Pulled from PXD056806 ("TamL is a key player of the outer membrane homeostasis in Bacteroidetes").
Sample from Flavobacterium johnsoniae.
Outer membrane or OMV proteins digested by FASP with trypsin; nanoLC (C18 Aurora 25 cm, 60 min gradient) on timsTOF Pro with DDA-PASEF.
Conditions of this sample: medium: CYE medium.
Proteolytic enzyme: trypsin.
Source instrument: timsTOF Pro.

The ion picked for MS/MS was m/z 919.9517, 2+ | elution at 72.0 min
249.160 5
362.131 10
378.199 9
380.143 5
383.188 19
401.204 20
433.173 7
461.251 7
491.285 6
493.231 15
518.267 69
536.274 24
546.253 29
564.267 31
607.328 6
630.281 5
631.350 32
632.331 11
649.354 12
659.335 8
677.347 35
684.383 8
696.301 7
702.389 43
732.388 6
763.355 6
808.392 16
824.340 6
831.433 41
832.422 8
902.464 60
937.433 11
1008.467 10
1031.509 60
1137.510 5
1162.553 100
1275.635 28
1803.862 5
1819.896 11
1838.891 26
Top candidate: LADTYLMEAEALGGTGAR
How sure: 99%
Modified residues: none
Molecular formula: C78H127N21O28S
Mass error: +0.5 ppm
Matched intensity: 88%
Source protein: Starch-binding associating with outer membrane (SAMN05444388_101373, A0A1M5GES7)
Stretches of unproven order: L1-T4, G14-R18
Identified fragments: 378.199 TYL internal, 380.143 DTY internal, 383.188 b4-H2O, 401.204 b4, 461.251 y5, 493.231 DTYL internal, 518.267 y6, 536.274 a5, 546.253 b5-H2O, 564.267 b5, 631.350 y7, 649.354 a6, 659.335 b6-H2O, 677.347 b6, 684.383 y8-H2O, 702.389 y8, 808.392 b7, 831.433 y9, 902.464 y10, 937.433 b8, 1008.467 b9, 1031.509 y11, 1137.510 b10, 1162.553 y12, 1275.635 y13, 1838.891 prec